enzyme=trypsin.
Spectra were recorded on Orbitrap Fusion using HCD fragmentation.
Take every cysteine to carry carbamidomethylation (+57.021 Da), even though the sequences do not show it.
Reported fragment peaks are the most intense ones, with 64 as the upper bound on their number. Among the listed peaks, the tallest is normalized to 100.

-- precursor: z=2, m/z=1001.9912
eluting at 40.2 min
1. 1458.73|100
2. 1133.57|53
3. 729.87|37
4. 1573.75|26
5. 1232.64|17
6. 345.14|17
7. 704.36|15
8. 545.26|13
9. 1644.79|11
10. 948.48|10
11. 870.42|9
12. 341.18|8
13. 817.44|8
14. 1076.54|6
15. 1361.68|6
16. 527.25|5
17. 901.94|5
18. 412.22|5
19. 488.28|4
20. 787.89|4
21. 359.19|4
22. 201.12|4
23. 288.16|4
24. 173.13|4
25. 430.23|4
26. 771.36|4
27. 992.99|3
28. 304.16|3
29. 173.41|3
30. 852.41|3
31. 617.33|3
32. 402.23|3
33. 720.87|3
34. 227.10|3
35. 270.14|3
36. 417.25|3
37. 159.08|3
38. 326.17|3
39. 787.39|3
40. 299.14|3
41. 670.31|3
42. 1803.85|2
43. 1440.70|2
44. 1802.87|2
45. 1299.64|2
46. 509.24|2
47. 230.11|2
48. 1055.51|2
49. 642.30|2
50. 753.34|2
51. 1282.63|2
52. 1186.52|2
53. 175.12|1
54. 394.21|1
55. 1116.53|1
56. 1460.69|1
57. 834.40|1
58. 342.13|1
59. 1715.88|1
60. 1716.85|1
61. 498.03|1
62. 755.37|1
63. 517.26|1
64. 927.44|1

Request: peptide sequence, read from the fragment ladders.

Neutral precursor mass: 2001.968 Da, from m/z 1001.9912 at charge 2+.

y series, C-terminal residue first, counted from water plus a proton (19.018):
y1 175.12: +156.10 = R
y2 304.16: +129.04 = E
y3 417.25: +113.09 = L/I
y4 488.28: +71.03 = A
y5 617.33: +129.05 = E
y6 704.36: +87.03 = S
y7 817.44: +113.08 = L/I
y8 948.48: +131.04 = M
y9 1076.54: +128.06 = Q
y10 1133.57: +57.03 = G
y11 1232.64: +99.07 = V
y12 1361.68: +129.04 = E
y13 1458.73: +97.05 = P
y14 1573.75: +115.02 = D
y15 1644.79: +71.04 = A
y17 1802.87: +158.08 = a gap that may be A + S, or G + T (this step gives no order)
From the last y ion to the intact peptide (MH+): 200.11 = a gap that may be L/I + S, or T + V (this step gives no order)

For the b series, read from the N-terminus and start from a proton (1.007):
b2 201.12: +200.11 = a gap that may be L/I + S, or T + V (this step gives no order)
b3 288.16: +87.04 = S
b4 359.19: +71.03 = A
b5 430.23: +71.04 = A
b6 545.26: +115.03 = D
b8 771.36: +226.10 = a gap that may be E + P (this step gives no order)
b9 870.42: +99.06 = V
b10 927.44: +57.02 = G
b11 1055.51: +128.07 = Q

Sequence with mass gaps: <gap 200.11>SAADPEVGQMLSEALER. Any L could be I.

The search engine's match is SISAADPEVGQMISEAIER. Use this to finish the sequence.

Gap 200.11 -> SI (200.116)
The whole peptide comes to 2001.968 Da, against 2001.968 measured.

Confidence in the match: very strong, 99%
Ions assigned:
- y1, 175.12
- y2, 304.16
- y3, 417.25
- y4, 488.28
- y5, 617.33
- y6, 704.36
- y7, 817.44
- y8, 948.48
- y9, 1076.54
- y10, 1133.57
- y11, 1232.64
- y12, 1361.68
- y13, 1458.73
- y13++, 729.87
- y14, 1573.75
- y14++, 787.39
- y15, 1644.79
- y17, 1802.87
- y17++, 901.94
- b2, 201.12
- b3, 288.16
- b4, 359.19
- b5, 430.23
- b6, 545.26
- b8, 771.36
- b9, 870.42
- b10, 927.44
- b11, 1055.51
- y10-NH3, 1116.53
- y13-H2O++, 720.87
- b3-H2O, 270.14
- b4-H2O, 341.18
- b5-H2O, 412.22
- b6-H2O, 527.25
- b8-H2O, 753.34
- b9-H2O, 852.41
- a2, 173.13
- a5, 402.23
- a6, 517.26
- parent-H2O++, 992.99
- int(SA), 159.08
- int(PE), 227.10
- int(SAA), 230.11
- int(PEV), 326.17
- int(DPE), 342.13
- int(SAAD), 345.14
- y14++ iso1, 787.89